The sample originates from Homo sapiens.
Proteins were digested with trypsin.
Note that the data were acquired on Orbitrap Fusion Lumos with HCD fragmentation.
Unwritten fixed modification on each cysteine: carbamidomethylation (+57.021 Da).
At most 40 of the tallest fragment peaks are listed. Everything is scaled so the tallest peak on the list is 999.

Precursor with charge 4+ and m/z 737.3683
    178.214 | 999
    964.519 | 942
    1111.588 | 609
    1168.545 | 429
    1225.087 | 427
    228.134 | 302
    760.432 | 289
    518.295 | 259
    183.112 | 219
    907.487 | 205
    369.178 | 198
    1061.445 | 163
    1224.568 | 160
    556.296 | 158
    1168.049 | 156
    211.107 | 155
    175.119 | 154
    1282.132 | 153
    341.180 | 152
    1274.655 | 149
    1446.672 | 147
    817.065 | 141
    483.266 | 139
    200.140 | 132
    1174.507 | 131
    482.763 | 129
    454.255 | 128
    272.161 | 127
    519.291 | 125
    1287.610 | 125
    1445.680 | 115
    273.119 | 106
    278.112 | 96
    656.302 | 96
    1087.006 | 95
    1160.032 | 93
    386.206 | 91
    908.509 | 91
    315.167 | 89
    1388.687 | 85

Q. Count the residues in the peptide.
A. Length: 23 residues.

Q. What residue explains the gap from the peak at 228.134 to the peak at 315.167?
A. The residue matching the gap of 87.033 is serine (S), residue mass 87.032.

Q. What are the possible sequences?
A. LNSAIIYDRDFSYNYFGFK[GG]TLER
Confidence in the match: 0.99
Other possibilities: none found

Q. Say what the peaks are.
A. 175.119 y1, 518.295 y4, 760.432 y5, 907.487 y6, 454.255 y6(2+), 964.519 y7, 482.763 y7(2+), 1111.588 y8, 556.296 y8(2+), 1274.655 y9, 1388.687 y10, 1168.049 y17(2+), 1224.568 y18(2+), 228.134 b2, 315.167 b3, 386.206 b4, 211.107 b2-NH3, 369.178 b4-NH3, 200.140 a2, 272.161 int. SAI, 273.119 int. NSA, 278.112 int. YN, 483.266 y7(2+) 13C

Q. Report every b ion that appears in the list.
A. b2, b3 and b4.

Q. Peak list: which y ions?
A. y1, y4, y5, y6, y7, y8, y9, y10, y17 and y18.